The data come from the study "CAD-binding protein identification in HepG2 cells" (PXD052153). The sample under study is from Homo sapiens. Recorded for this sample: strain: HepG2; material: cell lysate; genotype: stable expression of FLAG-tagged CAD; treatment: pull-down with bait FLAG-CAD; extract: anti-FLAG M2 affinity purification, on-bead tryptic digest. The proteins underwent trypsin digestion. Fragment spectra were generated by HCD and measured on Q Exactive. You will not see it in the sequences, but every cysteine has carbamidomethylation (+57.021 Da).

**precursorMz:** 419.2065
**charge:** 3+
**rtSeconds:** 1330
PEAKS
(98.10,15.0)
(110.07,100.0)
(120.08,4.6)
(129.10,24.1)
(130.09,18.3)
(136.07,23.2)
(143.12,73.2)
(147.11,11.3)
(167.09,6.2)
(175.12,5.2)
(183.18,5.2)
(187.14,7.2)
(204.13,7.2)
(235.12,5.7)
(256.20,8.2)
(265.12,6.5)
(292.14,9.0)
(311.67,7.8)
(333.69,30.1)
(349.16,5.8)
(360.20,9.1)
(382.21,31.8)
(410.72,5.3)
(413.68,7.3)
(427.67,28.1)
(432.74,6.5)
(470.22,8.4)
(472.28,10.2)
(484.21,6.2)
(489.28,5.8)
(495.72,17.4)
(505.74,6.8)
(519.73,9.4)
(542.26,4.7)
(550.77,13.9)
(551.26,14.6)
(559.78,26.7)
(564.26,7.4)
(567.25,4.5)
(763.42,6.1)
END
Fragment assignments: 147.11 = y1+, 559.78 = y11++, 235.12 = b2+, 427.67 = b8++, 484.21 = b9++, 519.73 = b10++, 129.10 = y1-H2O+, 130.09 = y1-NH3+, 550.77 = y11-H2O++, 551.26 = y11-NH3++, 110.07 = imm. H
Assignment: HPQPGAVELAAK with a calcium ion in place of two protons (+37.947 Da) (unlocalised)
How sure: high
Taxon: Homo sapiens